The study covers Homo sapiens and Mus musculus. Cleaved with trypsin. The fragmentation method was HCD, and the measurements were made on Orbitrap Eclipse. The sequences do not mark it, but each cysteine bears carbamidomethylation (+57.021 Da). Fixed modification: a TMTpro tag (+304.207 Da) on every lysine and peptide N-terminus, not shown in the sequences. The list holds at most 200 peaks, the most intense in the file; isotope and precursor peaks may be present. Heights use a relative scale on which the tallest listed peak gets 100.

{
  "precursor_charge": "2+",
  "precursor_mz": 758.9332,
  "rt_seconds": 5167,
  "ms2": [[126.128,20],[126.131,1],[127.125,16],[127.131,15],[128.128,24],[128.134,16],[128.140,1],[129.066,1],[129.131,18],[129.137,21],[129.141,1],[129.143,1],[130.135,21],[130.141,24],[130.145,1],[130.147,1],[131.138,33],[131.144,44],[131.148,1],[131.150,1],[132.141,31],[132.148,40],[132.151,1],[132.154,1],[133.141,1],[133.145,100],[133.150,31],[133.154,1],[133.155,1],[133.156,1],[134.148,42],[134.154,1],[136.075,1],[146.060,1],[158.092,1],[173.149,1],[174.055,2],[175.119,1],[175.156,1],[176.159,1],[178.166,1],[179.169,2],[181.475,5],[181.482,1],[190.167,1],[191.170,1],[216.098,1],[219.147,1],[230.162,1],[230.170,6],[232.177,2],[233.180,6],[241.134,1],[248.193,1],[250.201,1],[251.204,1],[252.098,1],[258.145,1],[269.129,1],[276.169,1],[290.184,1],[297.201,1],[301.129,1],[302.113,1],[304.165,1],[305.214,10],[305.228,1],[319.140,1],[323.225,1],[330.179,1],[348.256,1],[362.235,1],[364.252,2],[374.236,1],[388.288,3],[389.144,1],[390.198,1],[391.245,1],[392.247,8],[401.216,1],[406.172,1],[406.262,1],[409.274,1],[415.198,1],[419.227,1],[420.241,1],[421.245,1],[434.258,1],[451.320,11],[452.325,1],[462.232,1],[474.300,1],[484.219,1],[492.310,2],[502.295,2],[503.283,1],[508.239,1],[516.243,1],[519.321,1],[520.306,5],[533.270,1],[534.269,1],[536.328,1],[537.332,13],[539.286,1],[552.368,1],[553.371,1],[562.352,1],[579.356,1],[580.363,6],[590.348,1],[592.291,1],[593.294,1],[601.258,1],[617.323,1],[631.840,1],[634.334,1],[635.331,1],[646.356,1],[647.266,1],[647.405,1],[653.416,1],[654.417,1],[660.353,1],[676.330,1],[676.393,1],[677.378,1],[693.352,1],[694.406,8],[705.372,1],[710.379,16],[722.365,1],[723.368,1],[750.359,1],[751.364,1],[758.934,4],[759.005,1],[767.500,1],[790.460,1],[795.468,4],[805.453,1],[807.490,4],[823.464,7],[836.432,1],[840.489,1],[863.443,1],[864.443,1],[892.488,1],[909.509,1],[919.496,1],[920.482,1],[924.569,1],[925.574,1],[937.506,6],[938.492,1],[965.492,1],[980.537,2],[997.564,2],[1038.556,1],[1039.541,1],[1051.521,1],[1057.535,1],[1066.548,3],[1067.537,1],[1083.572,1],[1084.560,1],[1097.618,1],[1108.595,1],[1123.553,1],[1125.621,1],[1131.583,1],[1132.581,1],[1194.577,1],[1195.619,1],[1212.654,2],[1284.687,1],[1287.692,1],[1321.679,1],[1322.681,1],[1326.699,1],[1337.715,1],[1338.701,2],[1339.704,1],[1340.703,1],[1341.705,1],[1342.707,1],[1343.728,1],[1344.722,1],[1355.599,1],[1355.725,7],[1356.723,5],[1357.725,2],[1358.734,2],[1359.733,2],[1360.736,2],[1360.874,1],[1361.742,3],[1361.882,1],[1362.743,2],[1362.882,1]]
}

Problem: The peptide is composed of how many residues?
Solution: 7 amino acid residues.

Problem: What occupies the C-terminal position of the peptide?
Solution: It is lysine (K).

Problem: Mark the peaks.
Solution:
mz,ion
126.128,reporter ion
126.131,reporter ion
127.125,reporter ion
127.131,reporter ion
128.128,reporter ion
128.134,reporter ion
128.140,reporter ion
129.131,reporter ion
129.137,reporter ion
129.141,reporter ion
129.143,reporter ion
130.135,reporter ion
130.141,reporter ion
130.145,reporter ion
130.147,reporter ion
131.138,reporter ion
131.144,reporter ion
131.148,reporter ion
131.150,reporter ion
132.141,reporter ion
132.148,reporter ion
132.151,reporter ion
132.154,reporter ion
133.141,reporter ion
133.145,reporter ion
133.150,reporter ion
133.154,reporter ion
133.155,reporter ion
133.156,reporter ion
134.148,reporter ion
134.154,reporter ion
276.169,int W(kyn)L-CO
304.165,int W(kyn)L
305.214,tag ion
319.140,int QW(kyn)
364.252,a1
392.247,b1
451.320,y1
452.325,y1 13C
492.310,a2
502.295,b2-H2O
503.283,b2-NH3
520.306,b2
562.352,y2-H2O
580.363,y2
676.393,y3-H2O
677.378,y3-NH3
693.352,b3-NH3
694.406,y3
710.379,b3
758.934,precursor²⁺
790.460,y4-NH3
795.468,a4
805.453,b4-H2O
807.490,y4
823.464,b4
909.509,a5
919.496,b5-H2O
920.482,b5-NH3
937.506,b5
980.537,y5-NH3
997.564,y5
1038.556,a6
1066.548,b6
1108.595,y6-NH3
1125.621,y6

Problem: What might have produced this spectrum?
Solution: SQW(kyn)LNEK 90%

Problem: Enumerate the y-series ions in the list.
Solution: y1, y2, y3, y4, y5 and y6.

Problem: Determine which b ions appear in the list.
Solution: b1, b2, b3, b4, b5 and b6.